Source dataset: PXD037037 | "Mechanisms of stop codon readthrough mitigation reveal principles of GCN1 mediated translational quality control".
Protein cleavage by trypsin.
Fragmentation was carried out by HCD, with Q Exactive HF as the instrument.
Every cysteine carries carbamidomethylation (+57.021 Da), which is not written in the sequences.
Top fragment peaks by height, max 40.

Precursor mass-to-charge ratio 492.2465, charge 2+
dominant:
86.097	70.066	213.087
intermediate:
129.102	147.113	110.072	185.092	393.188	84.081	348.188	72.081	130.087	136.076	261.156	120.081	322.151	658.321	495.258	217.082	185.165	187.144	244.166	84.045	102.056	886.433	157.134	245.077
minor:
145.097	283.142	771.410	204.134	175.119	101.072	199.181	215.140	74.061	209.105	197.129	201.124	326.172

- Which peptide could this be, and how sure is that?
  PDIYFSGGK
Assignment confidence: near certain, 99%

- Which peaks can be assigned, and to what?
  147.113,y1+
204.134,y2+
261.156,y3+
348.188,y4+
495.258,y5+
658.321,y6+
771.410,y7+
886.433,y8+
213.087,b2+
326.172,b3+
129.102,y1-H2O+
130.087,y1-NH3+
185.092,a2+
70.066,immonium P
84.081,immonium K-NH3
86.097,immonium L/I
120.081,immonium F
136.076,immonium Y

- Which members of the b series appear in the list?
  b2 and b3.

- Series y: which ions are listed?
  y1, y2, y3, y4, y5, y6, y7 and y8.

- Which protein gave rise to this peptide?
  Piwi-like protein (sago-1, A0A0T7CIX3, Caenorhabditis elegans), residues 455 to 463.